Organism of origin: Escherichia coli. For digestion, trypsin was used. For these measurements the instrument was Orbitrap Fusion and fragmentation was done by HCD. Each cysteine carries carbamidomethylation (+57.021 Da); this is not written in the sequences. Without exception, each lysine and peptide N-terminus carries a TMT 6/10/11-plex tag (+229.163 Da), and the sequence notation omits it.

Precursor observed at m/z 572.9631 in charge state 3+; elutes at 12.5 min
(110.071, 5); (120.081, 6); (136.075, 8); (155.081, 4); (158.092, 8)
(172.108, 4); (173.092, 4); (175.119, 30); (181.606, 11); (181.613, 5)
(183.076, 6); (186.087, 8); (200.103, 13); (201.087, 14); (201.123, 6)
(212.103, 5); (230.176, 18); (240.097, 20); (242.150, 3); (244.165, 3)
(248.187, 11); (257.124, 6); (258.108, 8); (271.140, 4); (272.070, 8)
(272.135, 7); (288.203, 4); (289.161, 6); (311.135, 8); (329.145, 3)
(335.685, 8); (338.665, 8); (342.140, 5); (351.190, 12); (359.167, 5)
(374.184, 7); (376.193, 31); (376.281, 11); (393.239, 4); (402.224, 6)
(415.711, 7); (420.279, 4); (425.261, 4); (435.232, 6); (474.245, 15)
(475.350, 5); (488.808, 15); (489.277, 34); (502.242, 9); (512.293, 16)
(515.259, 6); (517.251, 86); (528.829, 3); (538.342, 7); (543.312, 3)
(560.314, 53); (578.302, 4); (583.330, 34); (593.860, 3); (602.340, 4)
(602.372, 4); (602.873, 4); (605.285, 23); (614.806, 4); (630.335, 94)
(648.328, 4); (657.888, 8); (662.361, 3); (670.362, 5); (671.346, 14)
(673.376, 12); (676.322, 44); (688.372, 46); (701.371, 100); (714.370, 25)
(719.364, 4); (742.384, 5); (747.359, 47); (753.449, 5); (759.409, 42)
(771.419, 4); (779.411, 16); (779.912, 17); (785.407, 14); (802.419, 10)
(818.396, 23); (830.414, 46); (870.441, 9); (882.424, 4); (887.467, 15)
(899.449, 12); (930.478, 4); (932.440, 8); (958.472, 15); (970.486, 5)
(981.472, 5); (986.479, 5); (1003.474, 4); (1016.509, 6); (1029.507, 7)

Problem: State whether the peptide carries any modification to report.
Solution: No, none to report.

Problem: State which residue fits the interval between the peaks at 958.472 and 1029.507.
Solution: Observed 71.035, residue mass 71.037, matched to alanine (A).

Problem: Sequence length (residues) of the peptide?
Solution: 14 residues long.

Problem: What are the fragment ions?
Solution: y1 +R (175.119), y2 +N (289.161), y3 +S (376.193), y4 +L (489.277), y5 +A (560.314), y6 +Q (688.372), y7 +A (759.409), y8 +Q (887.467), y9 +E (1016.509), b4 (630.335), b5 +A (701.371), b6 +E (830.414), b7 +Q (958.472), b8 +A (1029.507), y1-NH3 (158.092), y2-NH3 (272.135), y3-NH3 (359.167), y6-H2O (670.362), y6-NH3 (671.346), y6-H2O++ (335.685), y7-NH3 (742.384), y8-NH3 (870.441), y8-H2O++ (435.232), a6 (802.419), a7 (930.478), internal-QA-CO (172.108), internal-AE-CO (173.092), internal-AE-H2O (183.076), internal-QA (200.103), internal-AE (201.087), internal-LS (201.123), internal-EQ-H2O (240.097), internal-EQ (258.108), internal-AQA (271.140), internal-AEQ-H2O (311.135), internal-AEQ (329.145)

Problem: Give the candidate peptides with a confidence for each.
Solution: GDDLAEQAQALSNR
Estimated confidence: 99%

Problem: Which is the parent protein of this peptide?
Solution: Esterase FrsA (frsA, Q8X7N7), residues 142 to 155.

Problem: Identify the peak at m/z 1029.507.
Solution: m/z 1029.507 is b8: the first 8 residues (GDDLAEQA), charge 1+.

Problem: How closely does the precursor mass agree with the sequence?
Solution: Referenced to the computed m/z of 572.9620, the error is +1.9 ppm.